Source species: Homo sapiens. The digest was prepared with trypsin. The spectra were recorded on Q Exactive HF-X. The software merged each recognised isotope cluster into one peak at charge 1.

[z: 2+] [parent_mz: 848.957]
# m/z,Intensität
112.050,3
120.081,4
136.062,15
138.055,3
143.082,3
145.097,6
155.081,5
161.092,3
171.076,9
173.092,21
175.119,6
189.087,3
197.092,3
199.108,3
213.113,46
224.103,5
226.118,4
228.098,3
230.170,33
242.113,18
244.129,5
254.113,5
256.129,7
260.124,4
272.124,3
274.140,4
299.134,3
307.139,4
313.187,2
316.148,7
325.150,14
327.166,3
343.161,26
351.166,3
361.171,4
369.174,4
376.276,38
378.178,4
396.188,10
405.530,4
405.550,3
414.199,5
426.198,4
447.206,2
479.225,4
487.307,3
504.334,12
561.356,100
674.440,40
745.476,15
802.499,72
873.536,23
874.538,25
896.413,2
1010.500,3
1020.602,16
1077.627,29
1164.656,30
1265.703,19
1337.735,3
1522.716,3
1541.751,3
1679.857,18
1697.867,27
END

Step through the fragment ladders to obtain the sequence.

From precursor m/z 848.957 and charge 2+, the neutral mass comes to 1695.899 Da.

Series: y; read from: C-terminus; start: water plus a proton (19.018):
y1 376.276: +357.258 = K(+229.16)
y2 504.334: +128.058 = Q
y3 561.356: +57.022 = G
y4 674.440: +113.084 = L/I
y5 745.476: +71.036 = A
y6 802.499: +57.023 = G
y7 873.536: +71.037 = A
y8 1020.602: +147.066 = F
y9 1077.627: +57.025 = G
y10 1164.656: +87.029 = S
y11 1265.703: +101.047 = T
Last y ion to MH+: 431.20 = a gap of unknown composition

Here is the b series, read from the N-terminus and starting from a proton (1.007):
b2 173.092: +172.085 = a gap, perhaps A + T
b3 260.124: +87.032 = S
b4 361.171: +101.047 = T

Across the two ladders, b 361.171 to the complement of y 1265.703: 71.04 = A

Putting the steps together: {172.085}STATSGFAGALGQK(tmt). This is not a full sequence. Each L may be isoleucine.

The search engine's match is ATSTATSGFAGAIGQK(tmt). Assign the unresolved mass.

172.085 Da is AT, whose residues add up to 172.085.
Its calculated mass is 1695.899 Da, and the precursor gives 1695.899.

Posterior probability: 99%
Fragment matches:
F immonium	120.081
a2	145.097
b2-H2O	155.081
internal-TS-CO	161.092
internal-TS-H2O	171.076
b2	173.092
internal-TS	189.087
whole tag	230.170
b3-H2O	242.113
internal-TAT-H2O	256.129
b3	260.124
internal-TAT	274.140
internal-AGAI	313.187
b4-H2O	343.161
b4	361.171
y1	376.276
b5-H2O	414.199
y2-NH3	487.307
y2	504.334
y3	561.356
y4	674.440
y5	745.476
y6	802.499
y7	873.536
y7 iso1	874.538
y8	1020.602
y9	1077.627
y10	1164.656
y11	1265.703